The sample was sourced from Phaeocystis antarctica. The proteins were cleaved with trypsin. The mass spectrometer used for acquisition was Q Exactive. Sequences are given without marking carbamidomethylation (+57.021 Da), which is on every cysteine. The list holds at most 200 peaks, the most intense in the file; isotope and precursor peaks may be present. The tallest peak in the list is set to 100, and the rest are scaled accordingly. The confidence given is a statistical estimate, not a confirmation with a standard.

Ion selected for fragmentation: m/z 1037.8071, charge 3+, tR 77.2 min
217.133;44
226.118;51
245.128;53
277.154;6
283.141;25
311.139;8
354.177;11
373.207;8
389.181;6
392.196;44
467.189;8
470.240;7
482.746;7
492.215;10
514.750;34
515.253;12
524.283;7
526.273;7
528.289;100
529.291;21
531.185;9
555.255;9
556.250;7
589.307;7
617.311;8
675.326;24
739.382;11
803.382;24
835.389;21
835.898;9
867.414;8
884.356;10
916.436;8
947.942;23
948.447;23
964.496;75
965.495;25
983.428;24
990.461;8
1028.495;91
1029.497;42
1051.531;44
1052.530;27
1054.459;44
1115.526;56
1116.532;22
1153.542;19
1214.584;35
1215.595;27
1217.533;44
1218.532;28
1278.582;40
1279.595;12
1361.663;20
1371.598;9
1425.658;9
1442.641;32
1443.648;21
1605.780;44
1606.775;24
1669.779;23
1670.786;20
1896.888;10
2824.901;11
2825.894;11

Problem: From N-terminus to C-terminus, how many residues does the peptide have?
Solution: Residue count: 29.

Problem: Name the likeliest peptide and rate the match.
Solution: GPDGGM[+15.9949]PGQAVAYPGAPFFYSPQQM[+15.9949]PQQR
Chance of being right: 0.99
Alternative assignments: -

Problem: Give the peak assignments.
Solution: 528.29: y(4), 675.33: y(5), 803.38: y(6), 1028.50: y(8), 514.75: y(8)^2+, 1115.53: y(9), 1278.58: y(10), 1425.66: y(11), 1669.78: y(13), 835.39: y(13)^2+, 947.94: y(16)^2+, 531.19: b(6), 884.36: b(10), 983.43: b(11), 1054.46: b(12), 1217.53: b(13), 1371.60: b(15), 1442.64: b(16), 739.38: y(6)-CH4SO, 964.50: y(8)-CH4SO, 1051.53: y(9)-CH4SO, 1214.58: y(10)-CH4SO, 1361.66: y(11)-CH4SO, 1605.78: y(13)-CH4SO, 467.19: b(6)-CH4SO, 990.46: b(12)-CH4SO, 217.13: int PF-CO, 226.12: int PQ, 245.13: int PF, 283.14: int PGQ, 311.14: int FY, 354.18: int PQQ, 389.18: int AYPG, 392.20: int PFF, 470.24: int PGAPF, 524.28: int PGQAVA, 617.31: int PGAPFF, 515.25: y(8)^2+ iso1, 529.29: y(4) iso1, 948.45: y(16)^2+ iso1, 965.50: y(8)-CH4SO iso1, 1029.50: y(8) iso1, 1052.53: y(9)-CH4SO iso1, 1116.53: y(9) iso1, 1215.60: y(10)-CH4SO iso1, 1218.53: b(13) iso1, 1279.60: y(10) iso1, 1443.65: b(16) iso1, 1606.78: y(13)-CH4SO iso1, 1670.79: y(13) iso1

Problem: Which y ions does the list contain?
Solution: y4, y5, y6, y8, y9, y10, y11, y13 and y16.

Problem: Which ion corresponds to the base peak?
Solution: The ion y(4) accounts for m/z 528.289: the last 4 residues (PQQR), charge 1+.

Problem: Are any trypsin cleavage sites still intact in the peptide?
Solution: Missed sites: 0.